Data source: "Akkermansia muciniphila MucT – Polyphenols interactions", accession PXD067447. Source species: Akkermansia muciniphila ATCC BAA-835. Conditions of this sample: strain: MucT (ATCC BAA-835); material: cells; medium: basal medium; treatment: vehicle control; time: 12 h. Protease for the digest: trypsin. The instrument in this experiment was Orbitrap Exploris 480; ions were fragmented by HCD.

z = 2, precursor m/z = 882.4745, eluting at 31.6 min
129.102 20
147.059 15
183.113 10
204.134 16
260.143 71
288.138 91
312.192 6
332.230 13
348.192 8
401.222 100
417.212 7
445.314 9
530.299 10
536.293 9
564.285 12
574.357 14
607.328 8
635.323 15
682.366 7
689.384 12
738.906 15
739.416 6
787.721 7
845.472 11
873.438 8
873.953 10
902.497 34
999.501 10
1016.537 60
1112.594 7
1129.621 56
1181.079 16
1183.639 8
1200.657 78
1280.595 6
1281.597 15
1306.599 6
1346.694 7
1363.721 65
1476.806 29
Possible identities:
1. C[Propionamide]LLYALNGGVDELKGK: leaning
Measured neutral mass: 1762.934 Da
Interpreted peaks: b3 = 401.222, b2 = 288.138, y12 = 1200.657, a2 = 260.143, y13 = 1363.721, y10 = 1016.537, y11 = 1129.621, y9 = 902.497, y14 = 1476.806, y1-H2O = 129.102, y2 = 204.134, a1 = 147.059, b5 = 635.323, y14^2 = 738.906, y5 = 574.357, y3 = 332.230, b4 = 564.285, y6 = 689.384, y8 = 845.472, precursor-NH3^2 = 873.953, a4 = 536.293, y4 = 445.314, int LYA = 348.192, y12-NH3 = 1183.639, a5 = 607.328, y11-NH3 = 1112.594, y13-NH3 = 1346.694, y13^2 = 682.366